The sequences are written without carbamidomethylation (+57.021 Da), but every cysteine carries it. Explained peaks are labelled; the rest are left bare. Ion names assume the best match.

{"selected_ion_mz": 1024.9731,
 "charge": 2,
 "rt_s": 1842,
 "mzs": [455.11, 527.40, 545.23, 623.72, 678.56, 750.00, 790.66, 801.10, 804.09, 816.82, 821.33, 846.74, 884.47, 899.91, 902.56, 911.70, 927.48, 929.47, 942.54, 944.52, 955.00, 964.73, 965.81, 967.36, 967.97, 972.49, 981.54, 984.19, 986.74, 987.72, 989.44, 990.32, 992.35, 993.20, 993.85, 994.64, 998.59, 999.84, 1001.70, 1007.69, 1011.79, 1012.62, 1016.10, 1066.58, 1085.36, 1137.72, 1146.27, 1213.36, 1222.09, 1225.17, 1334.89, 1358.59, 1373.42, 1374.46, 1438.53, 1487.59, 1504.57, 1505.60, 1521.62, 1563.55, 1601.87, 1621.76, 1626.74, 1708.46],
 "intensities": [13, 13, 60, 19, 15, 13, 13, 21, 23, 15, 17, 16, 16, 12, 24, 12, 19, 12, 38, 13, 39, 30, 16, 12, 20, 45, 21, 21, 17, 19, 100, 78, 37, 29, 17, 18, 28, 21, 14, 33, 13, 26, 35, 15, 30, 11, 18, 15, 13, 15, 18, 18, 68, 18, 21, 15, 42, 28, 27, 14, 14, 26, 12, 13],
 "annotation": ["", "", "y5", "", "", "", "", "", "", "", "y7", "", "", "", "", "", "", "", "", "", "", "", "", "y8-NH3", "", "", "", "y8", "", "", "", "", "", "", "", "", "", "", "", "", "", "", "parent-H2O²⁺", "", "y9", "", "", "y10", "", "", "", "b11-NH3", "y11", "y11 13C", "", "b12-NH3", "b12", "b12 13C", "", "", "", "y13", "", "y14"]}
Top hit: LNLSTFCQTYM[+15.9949]EPEATK
How sure: almost certain
Modifications: oxidation on M11 | Monoisotopic mass: 2047.9231 Da | Error: +4.2 ppm | Bond coverage: 8 of 16 | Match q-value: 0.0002 | Precursor neutral mass: 2047.932 Da

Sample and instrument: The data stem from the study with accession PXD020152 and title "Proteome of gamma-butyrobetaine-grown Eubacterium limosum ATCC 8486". Sample from Eubacterium limosum. The sample: strain: ATCC 8486; genome: CP019962.1; material: cells; treatment: gamma-butyrobetaine as growth substrate; dose: 50 mM; medium: defined anaerobic low salt medium. The sample was digested using trypsin. Recorded on Orbitrap Fusion. Fragment tolerance: 0.5 m/z.